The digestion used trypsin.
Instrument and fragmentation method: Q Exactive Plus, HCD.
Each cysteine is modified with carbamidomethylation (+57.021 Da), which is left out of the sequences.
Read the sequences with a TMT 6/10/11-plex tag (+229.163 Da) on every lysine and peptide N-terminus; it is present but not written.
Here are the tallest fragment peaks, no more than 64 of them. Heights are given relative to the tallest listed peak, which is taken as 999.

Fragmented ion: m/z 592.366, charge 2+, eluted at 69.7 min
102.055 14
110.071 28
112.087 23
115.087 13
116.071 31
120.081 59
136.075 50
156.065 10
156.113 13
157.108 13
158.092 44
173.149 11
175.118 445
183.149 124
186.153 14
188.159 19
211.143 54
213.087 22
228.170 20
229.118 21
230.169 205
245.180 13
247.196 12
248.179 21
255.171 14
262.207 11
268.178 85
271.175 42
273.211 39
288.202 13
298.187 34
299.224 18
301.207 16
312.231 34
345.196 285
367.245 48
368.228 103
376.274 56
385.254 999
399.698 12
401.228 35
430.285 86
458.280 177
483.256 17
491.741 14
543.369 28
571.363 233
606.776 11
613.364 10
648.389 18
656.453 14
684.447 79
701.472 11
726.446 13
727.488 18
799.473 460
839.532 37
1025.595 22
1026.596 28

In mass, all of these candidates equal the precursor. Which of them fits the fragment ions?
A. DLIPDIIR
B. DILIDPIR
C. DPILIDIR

Choose B, DILIDPIR.

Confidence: 0.99
Peaks accounted for:
385.254: y3
799.473: b5
175.118: y1
345.196: b1
571.363: b3
230.169: tag ion
458.280: b2
183.149: internal PI-CO
368.228: y3-NH3
430.285: a2
684.447: b4
211.143: internal PI
367.245: y3-H2O
158.092: y1-NH3
271.175: y2-NH3
839.532: y7
543.369: a3
112.087: immonium R-NH3
213.087: internal DP
229.118: internal ID
483.256: y4-NH3
656.453: a4
157.108: y1-H2O
726.446: y6
288.202: y2
613.364: y5